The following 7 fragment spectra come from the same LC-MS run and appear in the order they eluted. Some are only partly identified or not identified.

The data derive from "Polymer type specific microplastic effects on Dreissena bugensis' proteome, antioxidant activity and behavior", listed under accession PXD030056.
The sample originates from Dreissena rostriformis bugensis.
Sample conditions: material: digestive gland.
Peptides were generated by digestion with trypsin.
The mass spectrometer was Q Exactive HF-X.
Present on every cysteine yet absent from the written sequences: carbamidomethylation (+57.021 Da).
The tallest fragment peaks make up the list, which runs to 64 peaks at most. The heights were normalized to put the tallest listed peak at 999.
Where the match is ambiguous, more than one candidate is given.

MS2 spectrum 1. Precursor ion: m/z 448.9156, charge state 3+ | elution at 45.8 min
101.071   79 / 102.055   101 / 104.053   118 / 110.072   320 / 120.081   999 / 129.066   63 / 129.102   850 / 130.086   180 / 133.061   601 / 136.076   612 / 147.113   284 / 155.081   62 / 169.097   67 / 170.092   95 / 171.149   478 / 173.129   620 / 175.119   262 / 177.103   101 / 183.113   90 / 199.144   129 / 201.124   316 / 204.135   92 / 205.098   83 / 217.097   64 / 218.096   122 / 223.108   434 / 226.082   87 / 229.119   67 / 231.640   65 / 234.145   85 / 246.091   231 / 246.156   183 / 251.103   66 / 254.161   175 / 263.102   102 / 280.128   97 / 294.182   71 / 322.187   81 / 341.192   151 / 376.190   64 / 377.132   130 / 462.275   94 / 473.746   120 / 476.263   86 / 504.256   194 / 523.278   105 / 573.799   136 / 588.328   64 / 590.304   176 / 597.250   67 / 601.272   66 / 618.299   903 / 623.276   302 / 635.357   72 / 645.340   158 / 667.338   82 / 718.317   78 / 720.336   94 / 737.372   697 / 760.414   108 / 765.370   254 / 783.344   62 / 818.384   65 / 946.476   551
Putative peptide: VVTVGECRPLSK [0.99]
Chemical formula: C57H101N17O18S; Monoisotopic mass: 1343.7231 Da; Precursor mass error: +1.4 ppm; Source protein: Small ribosomal subunit protein uS17 (DPMN_011404, A0A9D4S2G2); Peptide ends: one end was not made by the enzyme
Fragment matches:
ion	m/z
y1	147.113
y2	234.145
y6	760.414
y8	946.476
y8++	473.746
y9++	523.278
y10++	573.799
b2	199.144
y1-H2O	129.102
y1-NH3	130.086
a2	171.149
immonium E	102.055

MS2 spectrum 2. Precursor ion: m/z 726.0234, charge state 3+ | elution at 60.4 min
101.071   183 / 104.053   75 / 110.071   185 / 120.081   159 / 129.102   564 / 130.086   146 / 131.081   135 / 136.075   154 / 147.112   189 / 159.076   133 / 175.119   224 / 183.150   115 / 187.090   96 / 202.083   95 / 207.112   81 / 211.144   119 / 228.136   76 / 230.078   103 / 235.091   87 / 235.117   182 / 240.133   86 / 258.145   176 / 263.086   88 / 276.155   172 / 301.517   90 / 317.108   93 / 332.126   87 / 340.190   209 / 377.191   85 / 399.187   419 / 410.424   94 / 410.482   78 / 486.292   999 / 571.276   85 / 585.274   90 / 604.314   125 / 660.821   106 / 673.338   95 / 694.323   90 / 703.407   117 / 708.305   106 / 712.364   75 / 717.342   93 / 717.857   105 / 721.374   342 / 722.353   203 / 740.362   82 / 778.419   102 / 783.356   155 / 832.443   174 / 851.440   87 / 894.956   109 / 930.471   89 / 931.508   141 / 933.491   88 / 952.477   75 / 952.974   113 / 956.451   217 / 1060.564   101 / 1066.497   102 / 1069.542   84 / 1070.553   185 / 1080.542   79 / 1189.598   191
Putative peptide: none found

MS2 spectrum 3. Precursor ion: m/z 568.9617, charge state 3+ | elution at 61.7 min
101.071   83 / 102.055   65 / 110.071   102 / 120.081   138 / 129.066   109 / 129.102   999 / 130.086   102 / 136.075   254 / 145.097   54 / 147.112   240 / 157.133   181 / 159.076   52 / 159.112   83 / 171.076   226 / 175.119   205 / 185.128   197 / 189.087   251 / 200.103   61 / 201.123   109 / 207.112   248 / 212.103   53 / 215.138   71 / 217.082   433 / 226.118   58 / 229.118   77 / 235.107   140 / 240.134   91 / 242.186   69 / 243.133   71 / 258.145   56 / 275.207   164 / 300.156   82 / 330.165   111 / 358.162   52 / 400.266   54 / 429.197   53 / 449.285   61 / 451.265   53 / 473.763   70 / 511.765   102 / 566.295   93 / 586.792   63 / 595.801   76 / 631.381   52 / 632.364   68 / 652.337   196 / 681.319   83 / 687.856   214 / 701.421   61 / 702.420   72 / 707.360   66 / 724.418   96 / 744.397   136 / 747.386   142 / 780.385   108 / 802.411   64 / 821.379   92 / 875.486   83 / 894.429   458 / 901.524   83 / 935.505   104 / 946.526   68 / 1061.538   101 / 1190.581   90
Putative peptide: TDLALEDAKDEVEKK as its M+1 isotope [0.99]
Chemical formula: C72H122N18O29; Monoisotopic mass: 1702.8625 Da; Source protein: Nucleosome assembly protein 1-like 1 (DPMN_000797, A0A9D4RQ98)
Fragment matches:
ion	m/z
y1	147.112
y2	275.207
y5	632.364
y6	747.386
y7	875.486
y8	946.526
y8++	473.763
y9	1061.538
y10	1190.581
y10++	595.801
y11++	652.337
y12++	687.856
y13++	744.397
b2	217.082
b3	330.165
y1-H2O	129.102
y1-NH3	130.086
y10-H2O++	586.792
a2	189.087
internal DLA	300.156
internal LED	358.162
internal ALED	429.197
immonium E	102.055

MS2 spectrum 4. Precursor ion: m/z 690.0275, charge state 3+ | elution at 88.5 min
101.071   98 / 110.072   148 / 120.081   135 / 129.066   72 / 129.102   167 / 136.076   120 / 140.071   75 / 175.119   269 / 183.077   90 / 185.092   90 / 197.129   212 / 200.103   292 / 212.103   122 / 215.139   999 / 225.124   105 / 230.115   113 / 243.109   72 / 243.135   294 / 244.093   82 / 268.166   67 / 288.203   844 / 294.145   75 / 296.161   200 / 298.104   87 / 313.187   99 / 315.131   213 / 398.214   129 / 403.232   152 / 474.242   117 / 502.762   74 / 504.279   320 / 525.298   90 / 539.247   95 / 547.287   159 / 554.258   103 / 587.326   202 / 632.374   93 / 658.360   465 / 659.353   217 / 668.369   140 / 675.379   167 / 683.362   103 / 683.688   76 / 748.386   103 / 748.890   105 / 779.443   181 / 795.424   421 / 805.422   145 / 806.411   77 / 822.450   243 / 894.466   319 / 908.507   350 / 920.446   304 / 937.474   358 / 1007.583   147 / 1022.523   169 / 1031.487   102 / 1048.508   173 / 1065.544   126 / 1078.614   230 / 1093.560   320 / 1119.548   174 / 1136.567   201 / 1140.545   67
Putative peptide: QTVGNACGTVAVIHALANNR as its M+2 isotope [0.99]
Chemical formula: C85H144N30O28S; Monoisotopic mass: 2065.0487 Da; Source protein: Ubiquitin carboxyl-terminal hydrolase (DPMN_104498, A0A9D4HD88)
Fragment matches:
ion	m/z
y1	175.119
y4	474.242
y5	587.326
y6	658.360
y7	795.424
y7++	398.214
y8	908.507
y9	1007.583
y10	1078.614
y13++	668.369
y14++	748.386
b2	230.115
b2-H2O	212.103
b6-NH3	554.258
b12-H2O	1140.545
b19-H2O++	937.474
a1	101.071
p-H2O+++	683.362
p-NH3+++	683.688
internal GNA	243.109
immonium H	110.072
y14++ 13C	748.890

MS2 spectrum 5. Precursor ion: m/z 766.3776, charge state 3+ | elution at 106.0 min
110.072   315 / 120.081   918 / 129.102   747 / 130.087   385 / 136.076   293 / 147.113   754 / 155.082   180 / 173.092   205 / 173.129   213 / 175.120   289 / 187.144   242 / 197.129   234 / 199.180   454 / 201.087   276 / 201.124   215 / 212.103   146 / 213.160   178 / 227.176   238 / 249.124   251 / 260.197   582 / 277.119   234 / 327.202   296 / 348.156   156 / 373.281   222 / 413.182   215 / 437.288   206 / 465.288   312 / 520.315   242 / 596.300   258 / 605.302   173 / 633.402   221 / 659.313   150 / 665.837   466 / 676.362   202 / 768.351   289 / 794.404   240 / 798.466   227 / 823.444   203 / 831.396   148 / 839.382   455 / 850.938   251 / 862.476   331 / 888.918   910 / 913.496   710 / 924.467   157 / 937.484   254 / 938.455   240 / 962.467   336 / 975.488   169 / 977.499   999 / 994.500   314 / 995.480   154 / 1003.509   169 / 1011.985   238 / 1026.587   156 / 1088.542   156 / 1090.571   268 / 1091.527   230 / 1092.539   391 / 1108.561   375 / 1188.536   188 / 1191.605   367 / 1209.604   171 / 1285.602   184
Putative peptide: EAFTM[+15.9949]IDQNRDGLIDVSDLK as its M+1 isotope [0.90]
Chemical formula: C97H158N26O36S; Monoisotopic mass: 2295.1053 Da; Source protein: EF-hand domain-containing protein (DPMN_165313, A0A9D4EWM5)
Fragment matches:
ion	m/z
y1	147.113
y2	260.197
y14++	794.404
y15++	850.938
y16++	924.467
b2	201.087
b3	348.156
y1-H2O	129.102
y1-NH3	130.087
a2	173.092
immonium F	120.081

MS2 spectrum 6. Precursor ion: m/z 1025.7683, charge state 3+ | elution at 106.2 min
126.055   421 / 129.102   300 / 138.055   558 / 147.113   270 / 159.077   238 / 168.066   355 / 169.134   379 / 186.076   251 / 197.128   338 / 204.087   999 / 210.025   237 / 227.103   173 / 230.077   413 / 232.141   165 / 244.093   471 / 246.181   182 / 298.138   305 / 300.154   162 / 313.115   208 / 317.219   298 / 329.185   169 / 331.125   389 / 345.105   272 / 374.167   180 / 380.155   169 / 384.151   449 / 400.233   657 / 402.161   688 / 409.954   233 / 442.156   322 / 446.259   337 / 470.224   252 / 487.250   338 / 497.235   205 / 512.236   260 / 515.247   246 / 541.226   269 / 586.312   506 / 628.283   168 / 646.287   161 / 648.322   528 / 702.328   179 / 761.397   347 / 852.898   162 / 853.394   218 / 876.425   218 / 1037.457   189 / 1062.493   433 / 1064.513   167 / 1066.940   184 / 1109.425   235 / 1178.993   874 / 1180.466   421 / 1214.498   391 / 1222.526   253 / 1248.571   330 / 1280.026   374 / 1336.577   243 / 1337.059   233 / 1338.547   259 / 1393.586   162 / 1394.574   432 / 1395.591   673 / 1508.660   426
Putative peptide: ASGGEIMAP[+15.9949]EAVYDSDDDWGEDVSDEAVK as its M+2 isotope [0.55]; ASGGEIMAPEAVYDSDDDW[+15.9949]GEDVSDEAVK as its M+2 isotope [0.35]
Positional isomers that this scan does not fully resolve.
Source protein: Eukaryotic translation initiation factor 5 (DPMN_096265, A0A9D4L8E5)
Fragment matches (top candidate):
ion	m/z
y1	147.113
y2	246.181
y3	317.219
y4	446.259
y6	648.322
y21++	1178.993
y22++	1214.498
y23++	1280.026
y24++	1336.577
b2	159.077
b5	402.161
b6	515.247
b7	646.287
y1-H2O	129.102
b5-H2O	384.151
b6-H2O	497.235
b7-H2O	628.283
a5	374.167
a6	487.250
internal GGE	244.093
internal GEI	300.154
internal SGGE	331.125

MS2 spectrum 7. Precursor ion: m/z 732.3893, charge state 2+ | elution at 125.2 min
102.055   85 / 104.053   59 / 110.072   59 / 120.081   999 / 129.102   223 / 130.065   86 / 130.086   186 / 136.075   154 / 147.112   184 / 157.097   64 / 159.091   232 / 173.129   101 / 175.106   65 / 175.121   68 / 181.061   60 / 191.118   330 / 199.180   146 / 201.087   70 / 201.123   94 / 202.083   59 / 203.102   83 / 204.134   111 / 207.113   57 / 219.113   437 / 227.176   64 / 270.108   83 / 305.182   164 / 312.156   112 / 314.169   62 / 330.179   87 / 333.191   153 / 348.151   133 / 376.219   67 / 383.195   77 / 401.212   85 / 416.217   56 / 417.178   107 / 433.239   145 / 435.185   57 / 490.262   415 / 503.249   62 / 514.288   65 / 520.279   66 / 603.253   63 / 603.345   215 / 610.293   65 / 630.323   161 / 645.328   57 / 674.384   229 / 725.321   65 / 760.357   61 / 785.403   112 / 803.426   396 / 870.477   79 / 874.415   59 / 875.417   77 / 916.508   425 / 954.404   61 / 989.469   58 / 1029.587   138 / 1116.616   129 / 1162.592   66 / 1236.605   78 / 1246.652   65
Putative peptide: unassigned